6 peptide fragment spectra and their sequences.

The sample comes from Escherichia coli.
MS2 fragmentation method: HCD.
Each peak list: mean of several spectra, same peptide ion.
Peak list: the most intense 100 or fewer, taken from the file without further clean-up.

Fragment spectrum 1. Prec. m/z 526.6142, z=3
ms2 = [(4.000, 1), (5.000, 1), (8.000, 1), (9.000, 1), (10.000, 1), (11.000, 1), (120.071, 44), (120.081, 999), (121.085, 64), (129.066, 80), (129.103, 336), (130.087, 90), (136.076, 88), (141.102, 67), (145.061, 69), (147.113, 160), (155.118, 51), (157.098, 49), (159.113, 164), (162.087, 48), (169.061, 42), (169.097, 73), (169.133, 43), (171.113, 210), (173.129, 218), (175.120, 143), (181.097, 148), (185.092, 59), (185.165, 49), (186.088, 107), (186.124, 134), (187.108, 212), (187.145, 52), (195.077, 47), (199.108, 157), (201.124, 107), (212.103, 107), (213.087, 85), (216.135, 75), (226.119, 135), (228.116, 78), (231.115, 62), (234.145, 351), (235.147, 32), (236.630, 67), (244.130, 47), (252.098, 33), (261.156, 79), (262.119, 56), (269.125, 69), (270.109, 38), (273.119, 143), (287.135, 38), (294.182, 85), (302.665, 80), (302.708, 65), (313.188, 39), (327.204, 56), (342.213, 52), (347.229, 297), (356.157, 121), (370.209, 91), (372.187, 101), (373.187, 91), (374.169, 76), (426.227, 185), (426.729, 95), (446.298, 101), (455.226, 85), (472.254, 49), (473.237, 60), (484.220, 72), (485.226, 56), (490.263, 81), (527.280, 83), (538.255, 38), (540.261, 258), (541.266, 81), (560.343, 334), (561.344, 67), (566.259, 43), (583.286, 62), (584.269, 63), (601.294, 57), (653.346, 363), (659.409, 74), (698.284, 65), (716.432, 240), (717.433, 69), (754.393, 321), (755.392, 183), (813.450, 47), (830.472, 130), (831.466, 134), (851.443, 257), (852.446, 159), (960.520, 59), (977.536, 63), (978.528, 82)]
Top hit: VSGQTQFNGVNVLSK - high, 99%
Stretches of unproven order: V1-S2
Matched peaks: 120.081 -> Imm-F | 121.085 -> Imm-F isotope | 129.103 -> y1-H2O | 130.087 -> y1-NH3 | 145.061 -> int(SG) | 147.113 -> y1 | 157.098 -> int(GV) | 159.113 -> a2 | 169.097 -> b2-H2O | 173.129 -> int(LS-CO) | 186.088 -> int(GQ) | 187.108 -> b2 | 201.124 -> int(LS) | 216.135 -> a3 | 226.119 -> b3-H2O | 234.145 -> y2 | 235.147 -> y2 isotope | 244.130 -> b3 | 262.119 -> int(FN) | 269.125 -> int(GQT-H2O) | 273.119 -> int(SGQ) | 287.135 -> int(GQT) | 313.188 -> int(VNV) | 327.204 -> int(NVL) | 347.229 -> y3 | 370.209 -> int(GVNV) | 372.187 -> b4 | 374.169 -> int(SGQT) | 446.298 -> y4 | 455.226 -> b5-H2O | 473.237 -> b5 | 560.343 -> y5 | 561.344 -> y5 isotope | 583.286 -> b6-H2O | 584.269 -> b6-NH3 | 601.294 -> b6 | 659.409 -> y6 | 716.432 -> y7 | 717.433 -> y7 isotope | 813.450 -> y8-NH3 | 830.472 -> y8 | 831.466 -> y8 isotope | 960.520 -> y9-NH3 | 977.536 -> y9

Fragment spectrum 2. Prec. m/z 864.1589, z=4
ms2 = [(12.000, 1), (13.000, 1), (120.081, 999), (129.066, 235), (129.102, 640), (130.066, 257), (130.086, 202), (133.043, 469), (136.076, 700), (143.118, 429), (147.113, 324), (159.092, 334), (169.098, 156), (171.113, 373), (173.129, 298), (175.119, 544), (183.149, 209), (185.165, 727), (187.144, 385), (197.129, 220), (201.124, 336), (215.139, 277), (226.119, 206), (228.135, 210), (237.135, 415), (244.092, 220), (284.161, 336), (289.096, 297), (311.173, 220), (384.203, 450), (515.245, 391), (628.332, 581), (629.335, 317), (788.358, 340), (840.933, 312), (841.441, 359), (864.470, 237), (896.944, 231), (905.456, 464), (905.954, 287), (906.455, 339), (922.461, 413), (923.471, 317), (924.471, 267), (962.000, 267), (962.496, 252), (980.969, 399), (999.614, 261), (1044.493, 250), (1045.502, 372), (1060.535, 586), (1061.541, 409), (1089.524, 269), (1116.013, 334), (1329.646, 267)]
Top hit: VHFMIC[Carbamidomethyl]QQQDDEIEAGIEHLHQLYNVMR - fairly high, 90%
Stretches of unproven order: V1-H2, Q7-E12, A15-L20, H21-M27
Matched peaks: 120.081 -> Imm-F | 133.043 -> Imm-C(cam) | 136.076 -> Imm-Y | 175.119 -> y1 | 237.135 -> b2 | 384.203 -> b3 | 515.245 -> b4 | 628.332 -> b5 | 629.335 -> b5 isotope | 788.358 -> b6 | 840.933 -> y14^2+ | 841.441 -> y14^2+ isotope | 896.944 -> y15-NH3^2+ | 905.456 -> y15^2+ | 905.954 -> y15^2+ isotope | 906.455 -> y15^2+ 2nd isotope | 962.000 -> y16^2+ | 962.496 -> y16^2+ isotope | 1060.535 -> y8 | 1061.541 -> y8 isotope

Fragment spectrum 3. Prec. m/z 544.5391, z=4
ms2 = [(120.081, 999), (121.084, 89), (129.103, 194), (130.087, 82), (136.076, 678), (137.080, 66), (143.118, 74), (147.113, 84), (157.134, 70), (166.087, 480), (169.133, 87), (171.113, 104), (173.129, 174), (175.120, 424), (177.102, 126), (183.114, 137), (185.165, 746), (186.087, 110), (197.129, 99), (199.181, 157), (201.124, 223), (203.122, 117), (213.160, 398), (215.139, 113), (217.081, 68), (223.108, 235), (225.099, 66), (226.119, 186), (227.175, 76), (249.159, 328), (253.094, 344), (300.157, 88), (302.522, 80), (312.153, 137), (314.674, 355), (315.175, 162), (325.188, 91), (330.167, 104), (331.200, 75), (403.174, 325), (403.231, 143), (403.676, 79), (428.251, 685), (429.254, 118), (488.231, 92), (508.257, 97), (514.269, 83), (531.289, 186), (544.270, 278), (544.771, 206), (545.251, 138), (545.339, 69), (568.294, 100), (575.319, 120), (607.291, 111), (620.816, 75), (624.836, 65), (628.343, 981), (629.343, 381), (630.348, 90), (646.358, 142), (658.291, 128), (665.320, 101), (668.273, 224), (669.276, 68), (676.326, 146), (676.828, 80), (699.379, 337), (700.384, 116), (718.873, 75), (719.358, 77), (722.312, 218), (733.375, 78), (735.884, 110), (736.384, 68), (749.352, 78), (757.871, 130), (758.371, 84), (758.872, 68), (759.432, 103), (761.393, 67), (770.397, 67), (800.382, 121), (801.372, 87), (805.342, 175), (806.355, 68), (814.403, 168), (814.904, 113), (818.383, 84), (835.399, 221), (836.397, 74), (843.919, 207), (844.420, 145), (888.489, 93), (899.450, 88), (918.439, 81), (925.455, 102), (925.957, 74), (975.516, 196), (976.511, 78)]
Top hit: VLLYTDGRPNKPYHGQIGF - fairly high, 90%
Stretches of unproven order: V1-L2, T5-D6, G7-K11, P12-I17
Matched peaks: 120.081 -> Imm-F | 121.084 -> Imm-F isotope | 136.076 -> Imm-Y | 137.080 -> Imm-Y isotope | 166.087 -> y1 | 185.165 -> a2 | 213.160 -> b2 | 223.108 -> y2 | 735.884 -> y13^2+ | 736.384 -> y13^2+ isotope | 843.919 -> y15^2+ | 844.420 -> y15^2+ isotope | 918.439 -> y8 | 925.455 -> y16^2+ | 925.957 -> y16^2+ isotope

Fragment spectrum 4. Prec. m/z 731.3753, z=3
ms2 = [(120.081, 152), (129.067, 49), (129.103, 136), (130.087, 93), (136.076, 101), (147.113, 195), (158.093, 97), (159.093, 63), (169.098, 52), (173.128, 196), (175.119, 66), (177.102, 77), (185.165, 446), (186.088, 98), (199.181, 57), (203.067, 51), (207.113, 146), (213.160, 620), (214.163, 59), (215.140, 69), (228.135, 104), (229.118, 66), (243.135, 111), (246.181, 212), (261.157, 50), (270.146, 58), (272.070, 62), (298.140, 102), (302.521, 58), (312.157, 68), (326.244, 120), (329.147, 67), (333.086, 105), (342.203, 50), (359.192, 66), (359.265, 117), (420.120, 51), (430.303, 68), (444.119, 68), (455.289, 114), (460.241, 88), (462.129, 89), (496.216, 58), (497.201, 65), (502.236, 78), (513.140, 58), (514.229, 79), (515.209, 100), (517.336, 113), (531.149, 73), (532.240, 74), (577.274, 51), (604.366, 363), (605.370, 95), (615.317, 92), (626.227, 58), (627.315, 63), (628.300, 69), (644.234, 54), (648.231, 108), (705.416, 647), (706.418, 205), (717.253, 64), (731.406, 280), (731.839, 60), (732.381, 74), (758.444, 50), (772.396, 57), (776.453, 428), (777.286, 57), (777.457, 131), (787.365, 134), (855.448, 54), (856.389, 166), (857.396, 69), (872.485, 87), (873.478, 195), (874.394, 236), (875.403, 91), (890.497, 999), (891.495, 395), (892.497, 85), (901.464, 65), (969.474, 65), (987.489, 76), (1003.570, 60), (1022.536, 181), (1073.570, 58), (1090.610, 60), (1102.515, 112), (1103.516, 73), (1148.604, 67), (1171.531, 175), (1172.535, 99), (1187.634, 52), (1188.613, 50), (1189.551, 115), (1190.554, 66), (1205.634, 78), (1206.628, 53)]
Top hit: VLIEC[Carbamidomethyl]GDSLDSINATSSAIVK - high, 99%
Stretches of unproven order: V1-L2, G6-D7
Matched peaks: 129.103 -> y1-H2O | 130.087 -> y1-NH3 | 147.113 -> y1 | 158.093 -> int(NA-CO) | 185.165 -> a2 | 186.088 -> int(NA) | 203.067 -> int(DS) | 213.160 -> b2 | 214.163 -> b2 isotope | 215.140 -> int(IE-CO) | 228.135 -> int(IN) | 229.118 -> int(LD) | 243.135 -> int(IE) | 246.181 -> y2 | 326.244 -> b3 | 333.086 -> int(C[Carbamidomethyl]GD) | 359.192 -> int(SSAI) | 359.265 -> y3 | 420.120 -> int(C[Carbamidomethyl]GDS) | 430.303 -> y4 | 455.289 -> b4 | 462.129 -> int(EC[Carbamidomethyl]GD) | 517.336 -> y5 | 604.366 -> y6 | 605.370 -> y6 isotope | 615.317 -> b5 | 705.416 -> y7 | 706.418 -> y7 isotope | 758.444 -> y8-H2O | 776.453 -> y8 | 777.457 -> y8 isotope | 787.365 -> b7 | 856.389 -> b8-H2O | 857.396 -> b8-H2O isotope | 872.485 -> y9-H2O | 873.478 -> y9-NH3 | 874.394 -> b8 | 875.403 -> b8 isotope | 890.497 -> y9 | 891.495 -> y9 isotope | 892.497 -> y9 2nd isotope | 969.474 -> b9-H2O | 987.489 -> b9 | 1003.570 -> y10 | 1073.570 -> y11-NH3 | 1090.610 -> y11 | 1102.515 -> b10 | 1103.516 -> b10 isotope | 1171.531 -> b11-H2O | 1172.535 -> b11-H2O isotope | 1187.634 -> y12-H2O | 1188.613 -> y12-NH3 | 1189.551 -> b11 | 1190.554 -> b11 isotope | 1205.634 -> y12 | 1206.628 -> y12 isotope

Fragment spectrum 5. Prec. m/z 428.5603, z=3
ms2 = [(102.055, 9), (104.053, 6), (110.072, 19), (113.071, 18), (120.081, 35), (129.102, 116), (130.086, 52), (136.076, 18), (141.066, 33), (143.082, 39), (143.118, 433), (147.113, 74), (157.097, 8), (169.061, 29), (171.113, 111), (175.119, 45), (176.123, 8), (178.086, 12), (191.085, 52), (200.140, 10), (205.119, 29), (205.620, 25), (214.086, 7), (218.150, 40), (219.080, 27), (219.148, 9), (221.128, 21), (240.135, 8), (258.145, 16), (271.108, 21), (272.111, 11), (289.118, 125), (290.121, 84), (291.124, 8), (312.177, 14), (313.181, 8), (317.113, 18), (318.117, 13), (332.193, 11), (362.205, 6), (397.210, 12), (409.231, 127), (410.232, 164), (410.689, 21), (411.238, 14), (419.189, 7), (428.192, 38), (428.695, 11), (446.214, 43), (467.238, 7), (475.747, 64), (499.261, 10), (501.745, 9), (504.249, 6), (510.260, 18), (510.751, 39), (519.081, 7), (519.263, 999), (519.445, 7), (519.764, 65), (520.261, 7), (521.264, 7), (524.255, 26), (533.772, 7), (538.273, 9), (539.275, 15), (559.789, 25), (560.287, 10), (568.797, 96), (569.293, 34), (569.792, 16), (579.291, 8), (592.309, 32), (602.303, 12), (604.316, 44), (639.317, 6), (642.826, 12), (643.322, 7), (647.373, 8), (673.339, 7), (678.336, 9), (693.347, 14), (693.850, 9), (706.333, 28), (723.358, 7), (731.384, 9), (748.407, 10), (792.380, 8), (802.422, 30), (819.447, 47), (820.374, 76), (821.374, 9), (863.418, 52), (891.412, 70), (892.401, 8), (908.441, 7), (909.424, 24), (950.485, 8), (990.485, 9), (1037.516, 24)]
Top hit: VFM[Oxidation]ATAN[Deamidated]GTVKK - fairly high, 90%
Stretches of unproven order: V1-F2, M3-A4, T5-A6, N7-K11
Matched peaks: 104.053 -> Imm-M | 120.081 -> Imm-F | 129.102 -> y1-H2O | 130.086 -> y1-NH3 | 147.113 -> y1 | 191.085 -> int(M[Oxidation]A-CO) | 219.080 -> int(M[Oxidation]A) | 219.148 -> a2 | 240.135 -> int(GTV-H2O) | 258.145 -> int(GTV) | 410.232 -> y8^2+ | 510.260 -> y10-H2O^2+ | 510.751 -> y10-NH3^2+ | 519.263 -> y10^2+ | 519.764 -> y10^2+ isotope | 520.261 -> y10^2+ 2nd isotope | 647.373 -> y6 | 802.422 -> y8-NH3 | 819.447 -> y8 | 1037.516 -> y10

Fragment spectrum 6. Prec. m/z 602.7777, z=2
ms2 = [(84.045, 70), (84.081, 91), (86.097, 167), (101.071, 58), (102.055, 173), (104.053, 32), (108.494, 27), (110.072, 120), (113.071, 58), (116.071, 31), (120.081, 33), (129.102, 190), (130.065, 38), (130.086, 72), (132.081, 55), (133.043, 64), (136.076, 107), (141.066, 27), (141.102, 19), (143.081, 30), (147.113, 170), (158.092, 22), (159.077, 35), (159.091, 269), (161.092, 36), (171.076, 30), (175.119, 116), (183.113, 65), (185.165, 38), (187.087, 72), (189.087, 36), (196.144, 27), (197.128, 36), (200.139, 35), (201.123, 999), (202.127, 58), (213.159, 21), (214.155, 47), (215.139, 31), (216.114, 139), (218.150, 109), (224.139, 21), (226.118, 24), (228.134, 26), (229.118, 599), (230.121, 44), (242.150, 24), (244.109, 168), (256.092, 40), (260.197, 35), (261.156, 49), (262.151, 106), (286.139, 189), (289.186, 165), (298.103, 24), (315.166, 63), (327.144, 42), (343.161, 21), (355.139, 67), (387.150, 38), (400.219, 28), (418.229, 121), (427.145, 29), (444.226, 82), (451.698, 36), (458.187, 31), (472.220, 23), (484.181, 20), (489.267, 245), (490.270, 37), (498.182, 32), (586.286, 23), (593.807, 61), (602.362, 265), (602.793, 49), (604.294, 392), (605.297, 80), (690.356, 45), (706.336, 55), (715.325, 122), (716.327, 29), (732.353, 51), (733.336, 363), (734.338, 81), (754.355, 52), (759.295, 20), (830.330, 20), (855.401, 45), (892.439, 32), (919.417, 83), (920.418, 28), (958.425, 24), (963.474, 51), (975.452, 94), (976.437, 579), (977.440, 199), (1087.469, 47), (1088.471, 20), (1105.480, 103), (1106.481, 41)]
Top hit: VEGWEN[Deamidated]AEAAK - high, 99%
Stretches of unproven order: E5-N6
Matched peaks: 84.045 -> Imm-E-H2O | 84.081 -> Imm-K-NH3 | 102.055 -> Imm-E | 129.102 -> y1-H2O | 130.086 -> y1-NH3 | 143.081 -> int(AA) | 147.113 -> y1 | 159.091 -> Imm-W | 200.139 -> y2-H2O | 201.123 -> a2 | 202.127 -> a2 isotope | 216.114 -> int(GW-CO) | 218.150 -> y2 | 229.118 -> b2 | 230.121 -> b2 isotope | 244.109 -> int(GW) | 286.139 -> b3 | 289.186 -> y3 | 343.161 -> int(AEAA) | 387.150 -> int(N[Deamidated]AEA) | 400.219 -> y4-H2O | 418.229 -> y4 | 444.226 -> a4 | 451.698 -> y8-NH3^2+ | 472.220 -> b4 | 489.267 -> y5 | 490.270 -> y5 isotope | 586.286 -> y6-H2O | 715.325 -> y7-H2O | 716.327 -> y7-H2O isotope | 733.336 -> y7 | 734.338 -> y7 isotope | 919.417 -> y8 | 920.418 -> y8 isotope | 958.425 -> y9-H2O | 976.437 -> y9 | 977.440 -> y9 isotope | 1087.469 -> y10-H2O | 1088.471 -> y10-H2O isotope | 1105.480 -> y10 | 1106.481 -> y10 isotope